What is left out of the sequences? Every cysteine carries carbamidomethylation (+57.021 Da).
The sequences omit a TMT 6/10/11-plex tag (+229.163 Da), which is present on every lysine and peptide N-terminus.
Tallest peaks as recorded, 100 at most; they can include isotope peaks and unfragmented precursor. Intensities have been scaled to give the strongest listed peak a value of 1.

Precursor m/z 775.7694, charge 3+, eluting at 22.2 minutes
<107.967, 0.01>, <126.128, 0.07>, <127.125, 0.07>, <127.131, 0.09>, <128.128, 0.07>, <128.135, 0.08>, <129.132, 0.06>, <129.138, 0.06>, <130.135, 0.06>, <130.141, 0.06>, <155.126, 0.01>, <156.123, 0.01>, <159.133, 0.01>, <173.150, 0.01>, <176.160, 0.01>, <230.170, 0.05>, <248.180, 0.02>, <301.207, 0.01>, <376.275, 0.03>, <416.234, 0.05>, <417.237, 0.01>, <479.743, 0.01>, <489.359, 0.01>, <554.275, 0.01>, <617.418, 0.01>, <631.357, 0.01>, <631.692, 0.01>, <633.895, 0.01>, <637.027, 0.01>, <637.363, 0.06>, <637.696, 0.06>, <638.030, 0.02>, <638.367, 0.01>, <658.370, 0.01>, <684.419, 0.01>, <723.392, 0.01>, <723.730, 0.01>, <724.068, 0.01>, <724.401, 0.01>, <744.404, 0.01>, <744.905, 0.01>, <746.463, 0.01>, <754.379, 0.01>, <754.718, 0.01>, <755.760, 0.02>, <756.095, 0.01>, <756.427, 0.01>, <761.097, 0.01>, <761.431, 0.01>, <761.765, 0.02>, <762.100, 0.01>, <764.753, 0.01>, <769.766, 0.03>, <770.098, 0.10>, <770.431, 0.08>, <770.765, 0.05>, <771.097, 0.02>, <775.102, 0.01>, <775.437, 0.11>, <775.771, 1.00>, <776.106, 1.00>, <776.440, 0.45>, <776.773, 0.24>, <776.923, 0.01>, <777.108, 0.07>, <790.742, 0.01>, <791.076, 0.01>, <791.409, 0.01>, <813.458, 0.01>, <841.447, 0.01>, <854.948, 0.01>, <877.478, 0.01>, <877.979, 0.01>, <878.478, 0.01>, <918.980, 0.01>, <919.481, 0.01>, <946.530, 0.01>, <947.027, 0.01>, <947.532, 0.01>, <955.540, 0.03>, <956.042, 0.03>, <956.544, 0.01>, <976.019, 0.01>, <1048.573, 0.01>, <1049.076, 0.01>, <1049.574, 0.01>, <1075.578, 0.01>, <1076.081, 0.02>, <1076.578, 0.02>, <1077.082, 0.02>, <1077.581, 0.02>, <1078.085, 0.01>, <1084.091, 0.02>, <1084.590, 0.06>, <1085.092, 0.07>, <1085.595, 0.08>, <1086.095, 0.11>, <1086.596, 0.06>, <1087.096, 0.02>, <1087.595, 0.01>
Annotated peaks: 126.128 reporter ion; 127.125 reporter ion; 127.131 reporter ion; 128.128 reporter ion; 128.135 reporter ion; 129.132 reporter ion; 129.138 reporter ion; 130.135 reporter ion; 130.141 reporter ion; 230.170 intact tag; 301.207 b1; 376.275 y1; 416.234 b2; 417.237 b2 isotope; 479.743 b6++; 489.359 y2; 617.418 y3; 633.895 y6++; 637.363 y11+++; 637.696 y11+++ isotope; 638.030 y11+++ 2nd isotope; 638.367 y11+++ 3rd isotope; 684.419 y7++; 746.463 y4; 769.766 prec-H2O+++; 770.098 prec-NH3+++; 770.431 prec-NH3+++ isotope; 770.765 prec-NH3+++ 2nd isotope; 771.097 prec-NH3+++ 3rd isotope; 775.771 prec+++; 776.106 prec+++ isotope; 776.440 prec+++ 2nd isotope; 776.773 prec+++ 3rd isotope; 813.458 y9++; 854.948 b10++; 918.980 b11++; 919.481 b11++ isotope; 946.530 y11-H2O++; 947.027 y11-NH3++; 947.532 y11-NH3++ isotope; 955.540 y11++; 956.042 y11++ isotope; 956.544 y11++ 2nd isotope
Interpretation: AN[+0.9840]QREETYKEQIK (prob. 99%)
Elemental formula: C93[13C]12H172N23[15N]3O32
Precursor mass error: -3.5 ppm
Cleavages seen: 9 of 12
Protein: Tropomyosin (A4URH3)
Location: 214-226
Order not fixed by the main ion series: Q3-R4, Y8-K9

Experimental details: Organism: Eriocheir sinensis. Digestion: trypsin. Acquired on Q Exactive HF with HCD.